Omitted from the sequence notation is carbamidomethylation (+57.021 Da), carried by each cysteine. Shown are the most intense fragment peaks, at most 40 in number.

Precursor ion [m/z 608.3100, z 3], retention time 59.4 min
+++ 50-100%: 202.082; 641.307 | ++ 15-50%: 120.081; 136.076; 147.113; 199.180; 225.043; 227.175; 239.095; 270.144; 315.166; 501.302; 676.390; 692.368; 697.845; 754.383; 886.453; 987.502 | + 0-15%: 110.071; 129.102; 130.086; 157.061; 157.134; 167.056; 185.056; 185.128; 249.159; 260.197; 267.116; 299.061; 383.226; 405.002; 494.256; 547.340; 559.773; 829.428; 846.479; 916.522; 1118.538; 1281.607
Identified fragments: 147.11 -> y1; 260.20 -> y2; 692.37 -> y7; 829.43 -> y8; 886.45 -> y9; 987.50 -> y10; 494.26 -> y10++; 1118.54 -> y11; 559.77 -> y11++; 1281.61 -> y12; 641.31 -> y12++; 697.85 -> y13++; 754.38 -> y14++; 202.08 -> b2; 315.17 -> b3; 129.10 -> y1-H2O; 130.09 -> y1-NH3; 185.06 -> b2-NH3; 199.18 -> internal IL-CO; 227.18 -> internal IL; 110.07 -> immonium H; 120.08 -> immonium F; 136.08 -> immonium Y
Best candidate: SNILIYMTGHGGNGFLK with an M+1 precursor
Confidence: good, 90%
PTMs: none; Elemental formula: C82H128N22O23S; Protein's organism: Homo sapiens; Order not shown by the fragments: S1-N2, G11-F15

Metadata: The sample derives from Homo sapiens. The digestion used trypsin. MS2 fragmentation method: HCD.